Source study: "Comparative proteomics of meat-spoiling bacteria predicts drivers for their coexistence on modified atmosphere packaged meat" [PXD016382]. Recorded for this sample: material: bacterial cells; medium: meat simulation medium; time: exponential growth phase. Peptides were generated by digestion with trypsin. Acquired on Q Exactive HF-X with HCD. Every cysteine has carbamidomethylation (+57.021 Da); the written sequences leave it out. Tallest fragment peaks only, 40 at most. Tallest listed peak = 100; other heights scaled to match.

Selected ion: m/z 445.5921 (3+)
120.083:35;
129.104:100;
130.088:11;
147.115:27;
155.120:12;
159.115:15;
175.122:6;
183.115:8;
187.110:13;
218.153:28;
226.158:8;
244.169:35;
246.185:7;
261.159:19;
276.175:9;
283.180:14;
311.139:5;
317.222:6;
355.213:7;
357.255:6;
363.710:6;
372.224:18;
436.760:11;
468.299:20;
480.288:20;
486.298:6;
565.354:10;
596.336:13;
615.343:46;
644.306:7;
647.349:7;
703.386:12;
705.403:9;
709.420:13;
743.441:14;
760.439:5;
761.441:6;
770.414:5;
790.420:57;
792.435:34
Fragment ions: 468.299: y4; 283.180: y5 2+; 565.354: y5; 175.122: y1; 770.414: b8
Peptide call: SGETKPVAPPVPR
Certainty: probable
Modified residues: none
Formula: C59H99N17O18
Monoisotopic mass: 1333.7354 Da
Error: +14.3 ppm
Share of listed intensity explained: 8%
Bonds covered: 3 of 12
Species: Carnobacterium maltaromaticum
Order taken from the database: S1-A8, P10-P12
Probably co-isolated: FKEELPK/2 at m/z 445.76, with 147.115: y1; 244.169: y2; 276.175: b2; 357.255: y3; 486.298: y4; 615.343: y5; 647.349: b5; 743.441: y6